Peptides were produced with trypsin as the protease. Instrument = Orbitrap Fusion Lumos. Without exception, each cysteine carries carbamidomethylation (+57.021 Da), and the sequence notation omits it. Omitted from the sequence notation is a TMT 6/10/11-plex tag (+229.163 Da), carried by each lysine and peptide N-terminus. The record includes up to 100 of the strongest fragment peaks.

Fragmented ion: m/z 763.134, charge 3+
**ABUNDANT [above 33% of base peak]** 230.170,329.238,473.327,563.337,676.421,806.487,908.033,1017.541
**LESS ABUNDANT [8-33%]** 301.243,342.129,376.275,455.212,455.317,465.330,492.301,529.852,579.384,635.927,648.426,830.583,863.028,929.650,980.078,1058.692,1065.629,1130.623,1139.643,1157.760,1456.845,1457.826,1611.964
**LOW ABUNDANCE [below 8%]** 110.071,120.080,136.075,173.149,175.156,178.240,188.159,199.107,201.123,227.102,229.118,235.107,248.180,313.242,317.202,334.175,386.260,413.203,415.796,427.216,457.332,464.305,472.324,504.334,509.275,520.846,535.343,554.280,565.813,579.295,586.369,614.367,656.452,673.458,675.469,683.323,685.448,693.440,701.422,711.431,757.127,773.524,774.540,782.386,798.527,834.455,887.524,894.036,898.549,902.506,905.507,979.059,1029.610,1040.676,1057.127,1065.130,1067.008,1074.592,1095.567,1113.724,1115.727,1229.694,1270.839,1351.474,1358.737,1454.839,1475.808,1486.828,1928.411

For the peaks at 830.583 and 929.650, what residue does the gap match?
Difference 99.067, in line with valine (V) (residue mass 99.068).

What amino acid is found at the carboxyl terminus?
That is lysine (K).

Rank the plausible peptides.
VYALPEDLVEVKPK
How sure: very high
Next best: -

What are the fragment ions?
376.28 is y1; 473.33 is y2; 830.58 is y3; 415.80 is y3++; 929.65 is y4; 465.33 is y4++; 1058.69 is y5; 529.85 is y5++; 1157.76 is y6; 579.38 is y6++; 1270.84 is y7; 635.93 is y7++; 693.44 is y8++; 1611.96 is y10; 806.49 is y10++; 863.03 is y11++; 898.55 is y12++; 980.08 is y13++; 329.24 is b1; 492.30 is b2; 563.34 is b3; 676.42 is b4; 1017.54 is b7; 1130.62 is b8; 1229.69 is b9; 1358.74 is b10; 908.03 is b12++; 455.32 is y2-H2O; 1040.68 is y5-H2O; 520.85 is y5-H2O++; 301.24 is a1; 464.31 is a2; 535.34 is a3; 648.43 is a4; 757.13 is parent-H2O+++; 199.11 is internal-PE-CO; 201.12 is internal-DL-CO; 227.10 is internal-PE; 229.12 is internal-DL; 235.11 is internal-YA; 342.13 is internal-PED; 455.21 is internal-LPED; 457.33 is internal-VK; 554.28 is internal-PEDLV; 683.32 is internal-PEDLVE; 136.08 is imm. Y; 230.17 is tag ion

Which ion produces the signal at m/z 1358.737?
At m/z 1358.737: b10, corresponding to the first 10 residues (VYALPEDLVE), charge 1+.

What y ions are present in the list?
y1, y2, y3, y4, y5, y6, y7, y8, y10, y11, y12 and y13.